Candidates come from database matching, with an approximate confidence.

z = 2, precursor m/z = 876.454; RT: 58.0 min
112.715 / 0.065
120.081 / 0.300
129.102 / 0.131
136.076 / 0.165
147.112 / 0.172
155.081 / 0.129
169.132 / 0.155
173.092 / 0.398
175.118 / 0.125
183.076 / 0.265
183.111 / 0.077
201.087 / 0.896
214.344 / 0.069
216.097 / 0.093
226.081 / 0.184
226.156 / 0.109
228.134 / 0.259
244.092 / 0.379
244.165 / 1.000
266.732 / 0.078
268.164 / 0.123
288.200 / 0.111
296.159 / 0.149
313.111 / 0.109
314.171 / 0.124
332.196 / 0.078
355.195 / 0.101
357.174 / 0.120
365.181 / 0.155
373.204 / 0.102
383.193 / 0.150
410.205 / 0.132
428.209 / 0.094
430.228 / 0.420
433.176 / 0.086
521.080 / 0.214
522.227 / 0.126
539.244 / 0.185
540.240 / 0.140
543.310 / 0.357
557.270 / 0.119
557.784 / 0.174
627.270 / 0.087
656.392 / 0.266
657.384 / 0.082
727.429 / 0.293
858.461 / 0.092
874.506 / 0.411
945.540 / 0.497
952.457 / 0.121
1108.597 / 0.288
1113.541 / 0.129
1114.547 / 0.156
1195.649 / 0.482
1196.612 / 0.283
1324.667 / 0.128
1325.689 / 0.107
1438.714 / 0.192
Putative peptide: EALNESYAFALLGEPK
Reliability: good, 90%
Mods: none
Elemental formula: C80H122N18O26
Share of listed intensity explained: 75%
Measured neutral mass: 1750.893 Da
Stretches of unproven order: E1-A2
Ions assigned: 244.165 y2, 201.087 b2, 945.540 y9, 1195.649 y11, 430.228 y4, 874.506 y8, 173.092 a2, 244.092 internal NE, 543.310 y5, 120.081 immonium F, 727.429 y7, 1108.597 y10, 656.392 y6, 183.076 b2-H2O, 228.134 internal LN, 1438.714 y13, 539.244 b5-H2O, 226.081 internal NE-H2O, 147.112 y1, 136.076 immonium Y, 296.159 b3-H2O, 540.240 b5-NH3, 410.205 b4-H2O, 129.102 y1-H2O, 1324.667 y12, 314.171 b3, 357.174 internal LNE, 226.156 y2-H2O, 373.204 y3, 355.195 y3-H2O, 428.209 b4, 216.097 internal NE-CO, 627.270 b6-NH3, 332.196 internal FAL

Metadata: Proteolysis was carried out with trypsin. The instrument in this experiment was Q Exactive; ions were fragmented by HCD.